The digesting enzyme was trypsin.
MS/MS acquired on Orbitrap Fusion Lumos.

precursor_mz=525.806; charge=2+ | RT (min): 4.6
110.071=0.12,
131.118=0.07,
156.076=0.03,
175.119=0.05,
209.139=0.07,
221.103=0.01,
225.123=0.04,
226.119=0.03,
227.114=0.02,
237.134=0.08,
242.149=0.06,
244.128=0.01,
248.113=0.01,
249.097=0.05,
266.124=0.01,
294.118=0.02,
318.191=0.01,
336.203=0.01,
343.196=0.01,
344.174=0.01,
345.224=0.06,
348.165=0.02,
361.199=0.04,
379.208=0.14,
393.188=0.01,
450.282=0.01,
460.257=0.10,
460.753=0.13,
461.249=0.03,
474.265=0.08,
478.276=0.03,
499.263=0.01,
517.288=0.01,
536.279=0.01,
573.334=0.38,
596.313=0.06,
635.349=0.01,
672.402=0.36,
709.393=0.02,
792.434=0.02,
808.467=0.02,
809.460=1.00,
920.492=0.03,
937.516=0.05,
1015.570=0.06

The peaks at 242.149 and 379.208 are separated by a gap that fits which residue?
The step is 137.059; histidine (H) has residue mass 137.059 and matches it.

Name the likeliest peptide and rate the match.
1) IQHVVEAVR (confidence 99%)

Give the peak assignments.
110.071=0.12 immonium H,
131.118=0.07 none,
156.076=0.03 none,
175.119=0.05 y1+,
209.139=0.07 internal HV-CO,
221.103=0.01 none,
225.123=0.04 b2-NH3+,
226.119=0.03 none,
227.114=0.02 none,
237.134=0.08 internal HV,
242.149=0.06 b2+,
244.128=0.01 none,
248.113=0.01 none,
249.097=0.05 none,
266.124=0.01 internal QH,
294.118=0.02 none,
318.191=0.01 none,
336.203=0.01 internal HVV,
343.196=0.01 none,
344.174=0.01 none,
345.224=0.06 y3+,
348.165=0.02 none,
361.199=0.04 b3-H2O+,
379.208=0.14 b3+,
393.188=0.01 none,
450.282=0.01 a4+,
460.257=0.10 y8-H2O++,
460.753=0.13 y8-NH3++,
461.249=0.03 b4-NH3+,
474.265=0.08 y4+,
478.276=0.03 b4+,
499.263=0.01 none,
517.288=0.01 p-NH3++,
536.279=0.01 none,
573.334=0.38 y5+,
596.313=0.06 none,
635.349=0.01 none,
672.402=0.36 y6+,
709.393=0.02 none,
792.434=0.02 y7-NH3+,
808.467=0.02 none,
809.460=1.00 y7+,
920.492=0.03 y8-NH3+,
937.516=0.05 y8+,
1015.570=0.06 none

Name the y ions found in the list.
y1, y3, y4, y5, y6, y7 and y8.

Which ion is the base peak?
That's y7+ at m/z 809.460, in other words the last 7 residues (HVVEAVR), charge 1+.

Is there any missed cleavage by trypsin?
None.